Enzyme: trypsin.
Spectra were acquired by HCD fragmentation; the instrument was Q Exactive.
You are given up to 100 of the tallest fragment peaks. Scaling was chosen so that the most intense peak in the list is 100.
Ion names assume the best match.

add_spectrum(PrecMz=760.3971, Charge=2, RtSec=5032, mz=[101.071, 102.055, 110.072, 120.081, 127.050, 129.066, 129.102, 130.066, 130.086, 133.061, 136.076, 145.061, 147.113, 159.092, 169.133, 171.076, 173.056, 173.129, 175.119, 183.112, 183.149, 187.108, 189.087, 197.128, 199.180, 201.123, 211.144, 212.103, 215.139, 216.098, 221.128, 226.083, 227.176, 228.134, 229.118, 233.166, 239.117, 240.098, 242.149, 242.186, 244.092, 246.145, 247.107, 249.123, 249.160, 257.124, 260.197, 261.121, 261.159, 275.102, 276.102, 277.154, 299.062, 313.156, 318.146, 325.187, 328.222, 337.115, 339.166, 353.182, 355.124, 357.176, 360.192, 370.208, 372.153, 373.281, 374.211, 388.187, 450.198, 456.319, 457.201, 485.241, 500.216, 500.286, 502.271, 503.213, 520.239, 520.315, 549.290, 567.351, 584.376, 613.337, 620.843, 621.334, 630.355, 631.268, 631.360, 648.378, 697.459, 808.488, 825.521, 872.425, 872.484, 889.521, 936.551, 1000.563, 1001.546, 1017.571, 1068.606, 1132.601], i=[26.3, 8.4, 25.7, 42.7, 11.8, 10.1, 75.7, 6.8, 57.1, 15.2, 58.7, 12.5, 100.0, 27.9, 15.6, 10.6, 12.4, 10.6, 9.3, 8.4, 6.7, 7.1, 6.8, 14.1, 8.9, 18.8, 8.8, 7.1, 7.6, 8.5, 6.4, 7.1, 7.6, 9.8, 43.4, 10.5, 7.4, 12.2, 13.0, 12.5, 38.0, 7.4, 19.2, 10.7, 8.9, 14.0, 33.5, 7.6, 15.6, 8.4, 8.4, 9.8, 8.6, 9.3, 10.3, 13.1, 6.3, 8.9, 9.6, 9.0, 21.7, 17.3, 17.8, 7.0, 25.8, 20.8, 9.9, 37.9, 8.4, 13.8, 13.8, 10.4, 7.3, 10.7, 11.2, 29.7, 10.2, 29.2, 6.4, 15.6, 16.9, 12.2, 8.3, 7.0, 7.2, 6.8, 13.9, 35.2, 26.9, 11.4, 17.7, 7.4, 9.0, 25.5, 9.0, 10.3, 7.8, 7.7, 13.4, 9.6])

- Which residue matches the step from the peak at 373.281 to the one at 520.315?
  The difference is 147.034, which corresponds to methionine (M) with oxidation, residue mass 147.035.

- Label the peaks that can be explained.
  147.113,y1
260.197,y2
373.281,y3
520.315,y4
648.378,y5
889.521,y7
1017.571,y8
1132.601,y9
275.102,b2
388.187,b3
503.213,b4
631.268,b5
129.102,y1-H2O
130.086,y1-NH3
242.186,y2-H2O
456.319,y4-CH4SO
584.376,y5-CH4SO
697.459,y6-CH4SO
825.521,y7-CH4SO
872.484,y7-NH3
1068.606,y9-CH4SO
247.107,a2
360.192,a3
357.176,internal LDQ
370.208,internal QQI
372.153,internal DQQ
374.211,internal M[Oxidation]LI
502.271,internal IQM[Oxidation]L
520.239,internal YLDQ
101.071,immonium Q
136.076,immonium Y

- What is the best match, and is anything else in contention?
  [Gln->pyro-Glu]-QYLDQQIQM[Oxidation]LIK (high)